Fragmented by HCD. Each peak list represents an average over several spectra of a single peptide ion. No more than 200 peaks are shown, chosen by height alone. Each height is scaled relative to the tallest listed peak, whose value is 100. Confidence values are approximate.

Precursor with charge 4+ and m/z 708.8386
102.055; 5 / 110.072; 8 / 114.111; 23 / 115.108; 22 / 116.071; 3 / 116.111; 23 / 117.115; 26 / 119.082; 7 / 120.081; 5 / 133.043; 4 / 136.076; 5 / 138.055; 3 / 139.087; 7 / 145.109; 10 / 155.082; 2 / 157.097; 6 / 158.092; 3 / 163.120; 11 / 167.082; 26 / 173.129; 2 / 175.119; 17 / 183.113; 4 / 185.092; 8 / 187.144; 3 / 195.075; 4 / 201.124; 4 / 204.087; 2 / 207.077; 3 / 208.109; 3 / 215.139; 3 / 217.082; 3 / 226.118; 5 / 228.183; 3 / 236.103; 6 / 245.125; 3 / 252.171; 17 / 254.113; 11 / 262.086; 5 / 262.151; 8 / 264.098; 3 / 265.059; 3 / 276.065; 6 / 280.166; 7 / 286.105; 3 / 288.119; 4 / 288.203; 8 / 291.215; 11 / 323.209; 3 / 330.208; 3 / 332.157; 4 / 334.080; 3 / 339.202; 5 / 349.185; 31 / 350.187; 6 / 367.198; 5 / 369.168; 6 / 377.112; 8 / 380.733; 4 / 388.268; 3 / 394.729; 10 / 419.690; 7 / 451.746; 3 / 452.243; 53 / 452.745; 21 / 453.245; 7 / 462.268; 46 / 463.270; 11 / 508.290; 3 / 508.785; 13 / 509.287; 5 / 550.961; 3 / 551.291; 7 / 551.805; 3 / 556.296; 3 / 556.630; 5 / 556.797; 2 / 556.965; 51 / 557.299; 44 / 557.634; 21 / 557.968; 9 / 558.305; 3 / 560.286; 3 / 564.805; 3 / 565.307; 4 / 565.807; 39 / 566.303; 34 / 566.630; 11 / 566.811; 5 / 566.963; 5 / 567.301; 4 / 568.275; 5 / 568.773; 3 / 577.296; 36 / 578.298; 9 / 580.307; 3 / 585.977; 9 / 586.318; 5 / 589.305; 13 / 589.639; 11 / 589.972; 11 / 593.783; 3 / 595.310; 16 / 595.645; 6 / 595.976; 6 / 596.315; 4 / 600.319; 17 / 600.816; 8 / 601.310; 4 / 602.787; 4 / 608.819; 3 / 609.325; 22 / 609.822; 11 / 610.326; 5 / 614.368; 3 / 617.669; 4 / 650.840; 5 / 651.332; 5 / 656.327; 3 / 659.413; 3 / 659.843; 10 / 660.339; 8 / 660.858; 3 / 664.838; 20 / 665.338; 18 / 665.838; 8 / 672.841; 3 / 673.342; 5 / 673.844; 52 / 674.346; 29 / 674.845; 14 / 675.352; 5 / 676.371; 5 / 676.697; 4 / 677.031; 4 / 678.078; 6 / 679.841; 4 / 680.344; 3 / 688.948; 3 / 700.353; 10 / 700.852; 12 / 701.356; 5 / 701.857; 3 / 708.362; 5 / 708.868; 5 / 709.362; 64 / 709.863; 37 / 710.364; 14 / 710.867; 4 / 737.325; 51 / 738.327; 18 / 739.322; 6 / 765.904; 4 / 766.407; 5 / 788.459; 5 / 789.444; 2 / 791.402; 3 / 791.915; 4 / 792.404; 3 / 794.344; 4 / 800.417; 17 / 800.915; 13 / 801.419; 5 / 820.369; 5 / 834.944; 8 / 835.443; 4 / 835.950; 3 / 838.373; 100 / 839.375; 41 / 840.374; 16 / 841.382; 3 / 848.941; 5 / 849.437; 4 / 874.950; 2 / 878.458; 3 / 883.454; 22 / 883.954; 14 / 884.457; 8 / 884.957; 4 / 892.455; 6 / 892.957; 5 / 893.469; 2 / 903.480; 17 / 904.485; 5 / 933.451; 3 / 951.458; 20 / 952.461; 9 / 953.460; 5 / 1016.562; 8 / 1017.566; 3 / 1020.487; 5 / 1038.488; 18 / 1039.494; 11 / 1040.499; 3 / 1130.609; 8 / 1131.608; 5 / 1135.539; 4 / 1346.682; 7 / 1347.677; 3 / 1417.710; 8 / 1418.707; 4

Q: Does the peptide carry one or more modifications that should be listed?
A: Yes, the following: an iTRAQ 4-plex tag on the N-terminus, an iTRAQ 4-plex tag on K2, phosphorylation on S12 and carbamidomethylation on C17.

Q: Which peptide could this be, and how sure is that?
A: (itraq4)-NK(itraq4)QEDLNSEALS(ph)PSITC(cam)DLSSR - very strong, 99%

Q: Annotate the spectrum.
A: 102.055 (imm E); 114.111 (reporter); 115.108 (reporter); 116.111 (reporter); 117.115 (reporter); 133.043 (imm C(cam)); 145.109 (tag ion); 157.097 (internal-PS-CO); 158.092 (y1-NH3); 167.082 (internal-PS-H2O); 173.129 (internal-SI-CO); 175.119 (y1); 183.113 (internal-SI-H2O); 185.092 (internal-PS); 187.144 (internal-IT-CO); 201.124 (internal-SI); 215.139 (internal-IT); 217.082 (internal-SE); 245.125 (y2-NH3); 262.086 (internal-TC(cam)); 262.151 (y2); 265.059 (internal-S(ph)P); 276.065 (internal-C(cam)D); 288.119 (internal-SEA); 330.208 (b3++); 332.157 (y3-NH3); 349.185 (y3); 350.187 (y3 13C); 369.168 (y6++); 377.112 (internal-TC(cam)D); 394.729 (b4++); 419.690 (y7++); 452.243 (b5++); 452.745 (b5++ 13C); 453.245 (b5++ 13C2); 462.268 (y4); 463.270 (y4 13C); 508.785 (b6++); 509.287 (b6++ 13C); 565.807 (b7++); 566.303 (b7++ 13C); 566.811 (b7++ 13C2); 568.275 (y10++); 568.773 (y10++ 13C); 577.296 (y5); 578.298 (y5 13C); 600.319 (b8-H2O++); 600.816 (b8-H2O++ 13C); 601.310 (b8-H2O++ 13C2); 602.787 (y11-H3PO4++); 609.325 (b8++); 609.822 (b8++ 13C); 610.326 (b8++ 13C2); 659.413 (b3); 664.838 (b9-H2O++); 665.338 (b9-H2O++ 13C); 665.838 (b9-H2O++ 13C2); 673.844 (b9++); 674.346 (b9++ 13C); 674.845 (b9++ 13C2); 675.352 (b9++ 13C3); 700.353 (b10-H2O++); 700.852 (b10-NH3++); 701.356 (b10-NH3++ 13C); 701.857 (b10-NH3++ 13C2); 737.325 (y6); 738.327 (y6 13C); 739.322 (y6 13C2); 765.904 (b11++); 766.407 (b11++ 13C); 788.459 (b4); 800.417 (b12-H3PO4++); 800.915 (b12-H3PO4++ 13C); 801.419 (b12-H3PO4++ 13C2); 820.369 (y7-H2O); 838.373 (y7); 839.375 (y7 13C); 840.374 (y7 13C2); 841.382 (y7 13C3); 848.941 (b13-H3PO4++); 849.437 (b13-H3PO4++ 13C); 892.455 (b14-H3PO4++); 892.957 (b14-H3PO4++ 13C); 893.469 (b14-H3PO4++ 13C2); 903.480 (b5); 904.485 (b5 13C); 933.451 (y8-H2O); 951.458 (y8); 952.461 (y8 13C); 953.460 (y8 13C2); 1016.562 (b6); 1017.566 (b6 13C); 1020.487 (y9-H2O); 1038.488 (y9); 1039.494 (y9 13C); 1040.499 (y9 13C2); 1130.609 (b7); 1131.608 (b7 13C); 1135.539 (y10); 1346.682 (b9); 1347.677 (b9 13C); 1417.710 (b10); 1418.707 (b10 13C)

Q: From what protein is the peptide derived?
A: Activating transcription factor 7-interacting protein 1 (Atf7ip, Q7TT18), residues 101 to 122.

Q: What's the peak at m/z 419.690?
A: m/z 419.690 is assigned as y7++, that is, the last 7 residues (TCDLSSR), charge 2+.